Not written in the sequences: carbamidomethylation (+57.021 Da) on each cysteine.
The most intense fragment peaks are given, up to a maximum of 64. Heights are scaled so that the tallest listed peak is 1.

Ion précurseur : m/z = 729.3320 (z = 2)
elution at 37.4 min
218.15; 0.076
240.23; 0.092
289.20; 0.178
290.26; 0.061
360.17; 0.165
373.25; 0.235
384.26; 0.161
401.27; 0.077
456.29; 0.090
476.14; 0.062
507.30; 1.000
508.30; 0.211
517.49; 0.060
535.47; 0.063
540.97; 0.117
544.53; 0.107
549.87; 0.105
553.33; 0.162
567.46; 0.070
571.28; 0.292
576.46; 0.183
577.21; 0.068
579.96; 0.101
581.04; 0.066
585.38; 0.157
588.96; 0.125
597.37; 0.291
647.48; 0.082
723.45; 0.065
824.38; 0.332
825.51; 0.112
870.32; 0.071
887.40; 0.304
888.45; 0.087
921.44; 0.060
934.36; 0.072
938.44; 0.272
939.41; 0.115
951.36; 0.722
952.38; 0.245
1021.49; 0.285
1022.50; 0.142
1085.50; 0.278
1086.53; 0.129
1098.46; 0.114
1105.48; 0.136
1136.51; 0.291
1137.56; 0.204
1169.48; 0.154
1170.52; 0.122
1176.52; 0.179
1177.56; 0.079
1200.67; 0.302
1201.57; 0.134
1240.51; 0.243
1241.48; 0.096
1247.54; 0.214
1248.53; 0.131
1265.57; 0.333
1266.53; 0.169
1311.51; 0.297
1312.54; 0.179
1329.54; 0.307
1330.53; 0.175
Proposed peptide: KEDM[+15.9949]NTTDFAAAK - very high, 99%
PTMs: oxidation on M4
Formula: C60H96N16O24S
Calculated monoisotopic mass: 1456.6504 Da
Precursor mass error: -0.7 ppm
Matched intensity: 56%
Cleavages seen: 11 of 12
Organism: Bdellovibrio bacteriovorus
Neutral mass: 1456.649 Da
Peaks accounted for: 218.15 [y2+]; 289.20 [y3+]; 360.17 [y4+]; 507.30 [y5+]; 723.45 [y7+]; 824.38 [y8+]; 938.44 [y9+]; 1085.50 [y10+]; 1200.67 [y11+]; 1329.54 [y12+]; 373.25 [b3+]; 951.36 [b8+]; 476.14 [b8++]; 1098.46 [b9+]; 549.87 [b9++]; 1169.48 [b10+]; 585.38 [b10++]; 1240.51 [b11+]; 1311.51 [b12+]; 921.44 [y9-NH3+]; 934.36 [b8-NH3+]; 508.30 [y5+ isotope]; 825.51 [y8+ isotope]; 939.41 [y9+ isotope]; 952.38 [b8+ isotope]; 1086.53 [y10+ isotope]; 1170.52 [b10+ isotope]; 1201.57 [y11+ isotope]; 1241.48 [b11+ isotope]; 1330.53 [y12+ isotope]

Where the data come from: Sample conditions: organism: Bdellovibrio bacteriovorus; material: cells; extract: sucrose gradient top fraction (soluble cytosolic proteins); method: LTQ Orbitrap Velos, CID, 120 min stepped gradient. The digest was prepared with trypsin. Dissociation method: CID. Fragment masses are of low resolution, good to about 0.5 m/z.